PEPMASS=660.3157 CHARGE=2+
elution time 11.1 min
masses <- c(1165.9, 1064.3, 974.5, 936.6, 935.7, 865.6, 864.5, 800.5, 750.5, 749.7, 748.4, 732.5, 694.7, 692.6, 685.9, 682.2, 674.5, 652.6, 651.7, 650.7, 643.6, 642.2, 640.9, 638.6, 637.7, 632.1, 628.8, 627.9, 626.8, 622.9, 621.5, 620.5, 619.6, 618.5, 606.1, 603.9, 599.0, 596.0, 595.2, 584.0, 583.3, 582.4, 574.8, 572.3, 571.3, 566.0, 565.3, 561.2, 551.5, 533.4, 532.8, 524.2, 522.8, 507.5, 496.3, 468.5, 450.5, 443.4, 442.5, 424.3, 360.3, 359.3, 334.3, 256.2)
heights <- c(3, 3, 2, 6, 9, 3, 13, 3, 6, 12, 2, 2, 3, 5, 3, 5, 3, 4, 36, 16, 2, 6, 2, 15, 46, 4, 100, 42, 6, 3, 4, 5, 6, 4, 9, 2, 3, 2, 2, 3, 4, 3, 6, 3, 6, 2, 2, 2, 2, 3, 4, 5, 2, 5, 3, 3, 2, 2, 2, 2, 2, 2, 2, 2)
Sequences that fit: {"GPTEADELM[Oxidation]K[Carbamidomethyl]R": 0.75}
Neutral mass: 1318.617 Da
Assigned peaks: 360.3: y2, 468.5: y7²⁺, 507.5: y3, 571.3: b6, 572.3: b6 iso1, 632.1: y10²⁺, 651.7: parent-H2O²⁺, 749.7: y5, 750.5: y5 iso1, 864.5: y6, 865.6: y6 iso1, 935.7: y7, 936.6: y7 iso1

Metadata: The origin of the sample is Homo sapiens. The sample: strain: HEK293T; material: Flag-immunopurified G6PD from cells; genotype: G6PD site-specific acetyl-lysine K89; extract: in-gel trypsin digest of G6PD band. Enzyme: trypsin. Mass spectrometer: LTQ Orbitrap. Fragmentation method: CID. MS2 resolution: low (0.5 m/z tolerance).